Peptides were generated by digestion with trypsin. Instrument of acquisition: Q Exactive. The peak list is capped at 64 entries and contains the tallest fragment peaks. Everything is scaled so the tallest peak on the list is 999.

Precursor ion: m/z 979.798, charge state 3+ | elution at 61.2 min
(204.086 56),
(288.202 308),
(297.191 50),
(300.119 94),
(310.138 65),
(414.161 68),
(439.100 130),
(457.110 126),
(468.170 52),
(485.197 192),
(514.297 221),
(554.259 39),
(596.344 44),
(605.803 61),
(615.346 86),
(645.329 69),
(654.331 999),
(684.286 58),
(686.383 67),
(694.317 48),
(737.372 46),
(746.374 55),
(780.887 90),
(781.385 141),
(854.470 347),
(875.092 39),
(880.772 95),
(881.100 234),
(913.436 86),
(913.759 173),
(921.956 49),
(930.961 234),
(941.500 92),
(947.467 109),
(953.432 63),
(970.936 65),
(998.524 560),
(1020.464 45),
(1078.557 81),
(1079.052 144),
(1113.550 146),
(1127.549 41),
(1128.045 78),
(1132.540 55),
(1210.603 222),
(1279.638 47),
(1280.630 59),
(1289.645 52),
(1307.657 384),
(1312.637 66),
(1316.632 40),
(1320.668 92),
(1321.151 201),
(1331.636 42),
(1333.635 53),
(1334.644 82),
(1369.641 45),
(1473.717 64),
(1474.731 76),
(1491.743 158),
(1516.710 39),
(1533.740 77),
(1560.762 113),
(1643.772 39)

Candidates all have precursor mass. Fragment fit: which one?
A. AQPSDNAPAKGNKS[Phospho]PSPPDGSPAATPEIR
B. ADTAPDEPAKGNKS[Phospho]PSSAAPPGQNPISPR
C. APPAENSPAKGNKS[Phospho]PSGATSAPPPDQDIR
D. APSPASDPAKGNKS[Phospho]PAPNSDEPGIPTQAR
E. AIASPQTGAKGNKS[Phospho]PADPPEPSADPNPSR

Best fit: A
b and y ion matches: 18 for A, 1 for B, 1 for C, 0 for D and 0 for E.

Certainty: fairly high, 85%
Not ruled out: AQPSDNAPAKGNKSPS[Phospho]PPDGSPAATPEIR [very low, 15%]
Fragment ions, assuming the first: 654.33 (y13^2+), 998.52 (y10), 1307.66 (y13), 854.47 (y8), 288.20 (y2), 1210.60 (y12), 514.30 (y4), 485.20 (internal PSDNA), 1491.74 (y15), 1113.55 (y11), 1079.05 (y22-H3PO4^2+ iso1), 781.39 (y16-H3PO4^2+ iso1), 1560.76 (y16-H3PO4), 300.12 (internal PSD), 941.50 (y9), 780.89 (y16-H3PO4^2+), 615.35 (y5), 1078.56 (y22-H3PO4^2+), 1128.05 (y22^2+ iso1), 1474.73 (y15-H2O iso1), 645.33 (y13-H2O^2+), 414.16 (internal PSDN), 686.38 (y6), 310.14 (internal PPD), 970.94 (y19-NH3^2+), 1473.72 (y15-H2O), 605.80 (y12^2+), 684.29 (b7), 746.37 (y15^2+), 1289.65 (y13-H2O), 297.19 (internal PAK), 1279.64 (b13), 737.37 (y15-H2O^2+), 1369.64 (y27^2+), 1020.46 (b11-NH3), 1127.55 (y22^2+)